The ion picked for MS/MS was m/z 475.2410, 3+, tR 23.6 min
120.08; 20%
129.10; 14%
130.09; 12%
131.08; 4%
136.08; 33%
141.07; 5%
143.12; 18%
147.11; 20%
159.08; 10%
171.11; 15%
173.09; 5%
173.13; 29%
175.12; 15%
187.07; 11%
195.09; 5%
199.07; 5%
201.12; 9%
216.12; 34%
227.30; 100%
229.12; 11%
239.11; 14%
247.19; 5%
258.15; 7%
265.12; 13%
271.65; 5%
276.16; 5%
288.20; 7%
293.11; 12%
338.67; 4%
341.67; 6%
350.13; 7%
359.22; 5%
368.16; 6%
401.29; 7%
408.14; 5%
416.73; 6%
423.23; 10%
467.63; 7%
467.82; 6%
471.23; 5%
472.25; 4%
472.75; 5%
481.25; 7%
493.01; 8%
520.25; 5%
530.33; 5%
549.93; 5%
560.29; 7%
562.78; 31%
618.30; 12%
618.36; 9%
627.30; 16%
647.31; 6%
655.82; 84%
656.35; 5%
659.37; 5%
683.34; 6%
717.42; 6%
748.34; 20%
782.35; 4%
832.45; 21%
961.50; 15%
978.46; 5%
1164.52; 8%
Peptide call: LGEYEDVSRVEK, 0.99
Backbone bonds with an ion: 9 of 11
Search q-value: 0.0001
From protein: Tubulin-folding cofactor B (TBCB, Q99426)
Taxon: Homo sapiens
Observed mass: 1422.701 Da
Fragment ions: y1-H2O+ (129.10); y1-NH3+ (130.09); imm. Y (136.08); a2+ (143.12); y1+ (147.11); internal GE-CO (159.08); b2+ (171.11); internal GE (187.07); internal VE-CO (201.12); internal VE (229.12); y2-H2O+ (258.15); internal EY-CO (265.12); y2+ (276.16); internal EY (293.11); internal GEY (350.13); y6++ (359.22); internal YED (408.14); y7++ (416.73); y8-H2O++ (472.25); y8-H2O++ isotope (472.75); y8++ (481.25); y9++ (562.78); y10-H2O++ (618.30); y5+ (618.36); y10++ (627.30); y11++ (655.82); y6+ (717.42); y7+ (832.45); y8+ (961.50)

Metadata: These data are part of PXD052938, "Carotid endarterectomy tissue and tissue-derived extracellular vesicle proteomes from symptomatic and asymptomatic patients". Origin (species): Homo sapiens. Peptides were produced with trypsin as the protease. Instrument: Orbitrap Exploris 480; fragmentation: HCD.